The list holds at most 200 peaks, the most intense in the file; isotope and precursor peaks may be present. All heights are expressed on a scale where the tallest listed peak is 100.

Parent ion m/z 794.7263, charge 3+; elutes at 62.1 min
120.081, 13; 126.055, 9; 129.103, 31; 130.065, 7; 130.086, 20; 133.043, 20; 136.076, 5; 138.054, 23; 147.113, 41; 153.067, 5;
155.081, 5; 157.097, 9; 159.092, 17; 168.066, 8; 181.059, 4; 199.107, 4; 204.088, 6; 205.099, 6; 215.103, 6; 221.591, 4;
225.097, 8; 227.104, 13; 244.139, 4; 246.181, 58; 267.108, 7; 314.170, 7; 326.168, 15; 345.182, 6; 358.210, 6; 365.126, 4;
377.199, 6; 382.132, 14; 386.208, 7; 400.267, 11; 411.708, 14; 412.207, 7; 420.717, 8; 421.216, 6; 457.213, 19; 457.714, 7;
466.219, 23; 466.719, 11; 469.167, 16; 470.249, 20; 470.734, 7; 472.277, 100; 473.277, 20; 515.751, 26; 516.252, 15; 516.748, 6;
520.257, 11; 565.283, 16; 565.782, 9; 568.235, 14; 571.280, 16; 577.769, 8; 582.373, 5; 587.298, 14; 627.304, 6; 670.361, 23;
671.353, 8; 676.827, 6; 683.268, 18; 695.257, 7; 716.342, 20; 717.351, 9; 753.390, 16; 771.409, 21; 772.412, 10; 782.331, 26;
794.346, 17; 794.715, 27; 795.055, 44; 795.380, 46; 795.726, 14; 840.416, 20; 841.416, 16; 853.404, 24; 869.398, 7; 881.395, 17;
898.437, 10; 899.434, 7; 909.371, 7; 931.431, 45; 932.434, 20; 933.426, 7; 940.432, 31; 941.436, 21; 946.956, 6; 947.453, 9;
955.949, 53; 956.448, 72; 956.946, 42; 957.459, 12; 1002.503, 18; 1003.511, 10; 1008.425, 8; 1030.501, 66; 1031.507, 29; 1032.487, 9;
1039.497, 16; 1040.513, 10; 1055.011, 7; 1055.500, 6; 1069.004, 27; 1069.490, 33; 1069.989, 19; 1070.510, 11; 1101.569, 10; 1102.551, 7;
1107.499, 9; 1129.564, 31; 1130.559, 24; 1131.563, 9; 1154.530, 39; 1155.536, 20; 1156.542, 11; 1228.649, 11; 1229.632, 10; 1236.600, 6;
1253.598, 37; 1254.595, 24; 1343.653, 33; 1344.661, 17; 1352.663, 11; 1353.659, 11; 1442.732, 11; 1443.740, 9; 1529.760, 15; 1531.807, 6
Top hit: SRTPEVTC(cam)VVVDVSHEDPEVK, high, 99%
Modifications: carbamidomethylation on C8 | Molecular formula: C100H164N28O37S | Calculated mass: 2381.1533 Da | Mass error: +1.6 ppm | Peptide ends: one end was not made by the enzyme | Residues whose order the peaks leave open: S1-R2, P4-E5, P18-E19
Assigned peaks: y1 +K (147.113), y2 +V (246.181), y4 +PE (472.277), y5 +D (587.298), y6 +E (716.342), y7 +H (853.404), y8 +S (940.432), y9 +V (1039.497), y9++ (520.257), y10 +D (1154.530), y10++ (577.769), y11 +V (1253.598), y11++ (627.304), y12 +V (1352.663), y12++ (676.827), b2 +SR (244.139), b3 +T (345.182), b5 +PE (571.280), b6 +V (670.361), b7 +T (771.409), b7++ (386.208), b8 +C(cam) (931.431), b8++ (466.219), b9 +V (1030.501), b9++ (515.751), b10 +V (1129.564), b10++ (565.283), b11 +V (1228.649), b12 +D (1343.653), b13 +V (1442.732), b14 +S (1529.760), b16++ +HE (898.437), b17++ +D (955.949), b19++ +PE (1069.004), y1-H2O (129.103), y1-NH3 (130.086), b7-H2O (753.390), b7-H2O++ (377.199), b8-H2O++ (457.213), b17-H2O++ (946.956), b17-NH3++ (947.453), a9 (1002.503), a10 (1101.569), internal TP (199.107), internal VD (215.103), internal SH (225.097), internal PE (227.104), internal HE (267.108), internal VVD (314.170), internal PEV (326.168), internal SHED (469.167), imm. C(cam) (133.043), b8-H2O++ M+1 (457.714), b8++ M+1 (466.719), y4 M+1 (473.277), b9++ M+1 (516.252), b10++ M+1 (565.782), y6 M+1 (717.351), b7 M+1 (772.412), b8 M+1 (932.434), y8 M+1 (941.436), b17++ M+1 (956.448), b17++ M+2 (956.946), a9 M+1 (1003.511), b9 M+1 (1031.507), b10 M+1 (1130.559), b10 M+2 (1131.563), y10 M+1 (1155.536), y10 M+2 (1156.542), y11 M+1 (1254.595), b12 M+1 (1344.661), y12 M+1 (1353.659), b13 M+1 (1443.740)

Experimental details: In terms of species, the sample is from Homo sapiens. Conditions of this sample: material: L-PRF conditioned medium; extract: conditioned medium, 3 kDa ultrafiltration. Protease: trypsin. Tandem mass spectra were obtained on LTQ Orbitrap Elite by means of HCD fragmentation.